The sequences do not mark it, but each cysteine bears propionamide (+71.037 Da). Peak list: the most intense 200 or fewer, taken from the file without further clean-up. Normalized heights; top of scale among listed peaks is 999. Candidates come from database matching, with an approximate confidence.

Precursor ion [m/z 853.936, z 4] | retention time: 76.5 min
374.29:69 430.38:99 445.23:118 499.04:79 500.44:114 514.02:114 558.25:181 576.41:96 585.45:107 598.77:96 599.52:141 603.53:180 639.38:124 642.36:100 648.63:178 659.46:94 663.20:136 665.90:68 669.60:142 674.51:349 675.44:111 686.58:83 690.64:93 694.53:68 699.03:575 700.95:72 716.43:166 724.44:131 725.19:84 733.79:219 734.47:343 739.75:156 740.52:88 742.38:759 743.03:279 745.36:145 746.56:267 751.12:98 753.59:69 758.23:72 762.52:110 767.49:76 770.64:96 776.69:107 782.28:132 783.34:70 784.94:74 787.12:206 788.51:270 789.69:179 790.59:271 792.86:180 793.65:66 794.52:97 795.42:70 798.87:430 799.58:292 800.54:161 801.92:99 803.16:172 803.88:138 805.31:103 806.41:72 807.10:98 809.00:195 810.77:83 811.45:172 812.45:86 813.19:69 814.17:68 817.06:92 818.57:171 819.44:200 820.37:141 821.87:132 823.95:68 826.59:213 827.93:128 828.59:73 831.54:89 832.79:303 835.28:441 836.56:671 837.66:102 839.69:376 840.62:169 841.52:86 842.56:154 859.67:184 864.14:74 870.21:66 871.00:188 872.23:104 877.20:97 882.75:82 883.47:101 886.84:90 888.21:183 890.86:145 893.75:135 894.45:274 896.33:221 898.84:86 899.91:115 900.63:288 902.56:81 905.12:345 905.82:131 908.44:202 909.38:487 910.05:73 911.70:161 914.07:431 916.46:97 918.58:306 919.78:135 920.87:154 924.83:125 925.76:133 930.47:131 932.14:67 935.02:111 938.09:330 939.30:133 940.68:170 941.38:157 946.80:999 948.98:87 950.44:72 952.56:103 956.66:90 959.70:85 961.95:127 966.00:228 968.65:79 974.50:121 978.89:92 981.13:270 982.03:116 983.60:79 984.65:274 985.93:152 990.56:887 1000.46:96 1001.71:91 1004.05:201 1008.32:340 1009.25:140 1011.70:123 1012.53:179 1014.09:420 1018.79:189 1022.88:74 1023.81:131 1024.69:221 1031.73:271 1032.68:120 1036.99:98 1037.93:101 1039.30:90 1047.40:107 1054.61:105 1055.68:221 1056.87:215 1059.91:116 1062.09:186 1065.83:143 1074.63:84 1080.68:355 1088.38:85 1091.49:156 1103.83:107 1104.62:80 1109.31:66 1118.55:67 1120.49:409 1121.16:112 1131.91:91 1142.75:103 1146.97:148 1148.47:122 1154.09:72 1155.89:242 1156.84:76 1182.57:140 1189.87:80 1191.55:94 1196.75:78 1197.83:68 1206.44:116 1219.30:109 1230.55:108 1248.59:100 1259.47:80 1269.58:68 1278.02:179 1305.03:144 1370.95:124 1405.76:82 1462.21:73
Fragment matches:
m/z 374.29: y3
m/z 603.53: y5
m/z 674.51: y6
m/z 1196.75: y11
m/z 699.03: y13++
m/z 905.12: y17++
m/z 961.95: y18++
m/z 1055.68: y20++
m/z 1120.49: y21++
m/z 1155.89: y22++
m/z 1191.55: y23++
m/z 832.79: y24+++
m/z 1305.03: y25++
m/z 946.80: y28+++
m/z 445.23: b4
m/z 576.41: b5
m/z 734.47: b7
m/z 918.58: b9
m/z 803.16: b16++
m/z 909.38: b18++
m/z 1109.31: b22++
m/z 1278.02: b25++
m/z 859.67: y8 or b17++
m/z 675.44: y6 13C
m/z 919.78: b9 13C
m/z 1197.83: y11 13C
Candidate: DLDTMSAALNAAEMGILVLSTVHTVNAAQTAQR
Chance of being right: 99%
Runners-up: nothing close
Modified residues: none; Elemental formula: C143H242N42O50S2; Calculated monoisotopic mass: 3411.7126 Da; Backbone bonds with an ion: 18 of 32; Precursor neutral mass: 3411.715 Da; Order not shown by the fragments: D1-T4, S6-A7, M14-G15, L17-V18, L19-S20, T21-V22, H23-V25, N26-A27, Q29-T30, A31-R33

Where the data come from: Experimental condition: run type: fraction series; organism: Methanosaeta and Candidatus Velamenicoccus archaeovorus (enrichment culture); material: cells; medium: methanogenic medium with limonene as carbon source; extract: 10 000 S pellet (10kS cells); fraction: gel slice 02. Peptides were produced with trypsin as the protease. Setup: LTQ Orbitrap Velos, CID. Fragment m/z values are accurate only to about 0.5.